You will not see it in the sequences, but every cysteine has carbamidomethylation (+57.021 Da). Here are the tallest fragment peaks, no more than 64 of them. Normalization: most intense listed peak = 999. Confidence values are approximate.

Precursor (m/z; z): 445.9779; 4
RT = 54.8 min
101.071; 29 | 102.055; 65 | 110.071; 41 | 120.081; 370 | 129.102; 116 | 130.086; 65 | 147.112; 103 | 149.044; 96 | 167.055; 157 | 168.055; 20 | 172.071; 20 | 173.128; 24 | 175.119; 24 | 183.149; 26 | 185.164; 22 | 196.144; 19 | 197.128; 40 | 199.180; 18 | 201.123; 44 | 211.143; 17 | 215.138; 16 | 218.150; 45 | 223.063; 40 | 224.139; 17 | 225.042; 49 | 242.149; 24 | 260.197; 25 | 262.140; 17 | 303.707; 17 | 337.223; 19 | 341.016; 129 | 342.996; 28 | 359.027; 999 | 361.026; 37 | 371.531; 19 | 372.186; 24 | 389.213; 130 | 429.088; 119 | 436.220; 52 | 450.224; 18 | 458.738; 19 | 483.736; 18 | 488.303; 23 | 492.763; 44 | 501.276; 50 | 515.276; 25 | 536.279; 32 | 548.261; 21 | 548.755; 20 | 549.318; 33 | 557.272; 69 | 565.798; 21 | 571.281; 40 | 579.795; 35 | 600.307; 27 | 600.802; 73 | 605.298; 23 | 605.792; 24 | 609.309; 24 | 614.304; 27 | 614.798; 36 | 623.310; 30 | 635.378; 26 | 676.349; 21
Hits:
  QLLQANPILESFGNAK and a calcium ion in place of two protons (+37.947 Da), position not fixed by the fragments (40%)
Neutral mass: 1779.882 Da
Ions assigned:
* 120.081 = imm(F)
* 389.213 = y4
* 129.102 = y1-H2O
* 147.112 = y1
* 130.086 = y1-NH3
* 218.150 = y2
* 201.123 = y2-NH3
* 536.279 = y5
* 623.310 = y6
* 101.071 = a1
* 242.149 = b2
* 372.186 = y4-NH3
* 605.298 = y6-H2O
* 548.261 = y10-H2O^2+
* 548.755 = y10-NH3^2+
* 337.223 = b3-H2O
* 224.139 = b2-H2O

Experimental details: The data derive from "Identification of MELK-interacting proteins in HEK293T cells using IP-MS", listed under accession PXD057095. In terms of species, the sample is from Homo sapiens. The sample: strain: HEK293T; material: cell lysate; extract: anti-FLAG immunoprecipitate, 3×FLAG peptide eluate; time: 48 h after transfection. Cleavage enzyme: trypsin. Acquisition: HCD on Q Exactive HF.